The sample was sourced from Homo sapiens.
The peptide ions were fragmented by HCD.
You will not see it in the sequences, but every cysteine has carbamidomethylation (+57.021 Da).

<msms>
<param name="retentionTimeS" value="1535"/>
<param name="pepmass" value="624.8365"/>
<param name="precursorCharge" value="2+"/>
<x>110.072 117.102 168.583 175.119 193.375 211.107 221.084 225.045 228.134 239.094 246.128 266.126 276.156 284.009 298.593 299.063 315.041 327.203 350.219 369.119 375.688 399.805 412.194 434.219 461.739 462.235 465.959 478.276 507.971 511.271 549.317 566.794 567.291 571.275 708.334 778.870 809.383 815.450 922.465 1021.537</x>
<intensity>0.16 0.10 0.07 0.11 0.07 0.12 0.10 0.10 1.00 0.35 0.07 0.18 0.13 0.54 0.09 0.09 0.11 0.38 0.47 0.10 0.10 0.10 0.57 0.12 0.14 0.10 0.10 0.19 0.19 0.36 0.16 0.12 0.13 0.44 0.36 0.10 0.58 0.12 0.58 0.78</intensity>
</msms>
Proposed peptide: VQVITHHMQR (confident)
Modifications: none
Formula: C53H89N19O14S
Monoisotopic mass: 1247.6557 Da
Precursor mass error: +2.2 ppm
Share of listed intensity explained: 57%
Cleavages seen: 7 of 9
Protein: Actin-related protein 3 (ACTR3, P61158)
Species: Homo sapiens
Precursor neutral mass: 1247.658 Da
Labelled peaks: 228.13 b2, 1021.54 y8, 922.47 y7, 809.38 y6, 571.28 y4, 327.20 b3, 511.27 y8++, 708.33 y5, 110.07 imm H, 461.74 y7++, 567.29 y9-NH3++ isotope, 211.11 b2-NH3, 566.79 y9-NH3++, 815.45 b7, 434.22 y3, 175.12 y1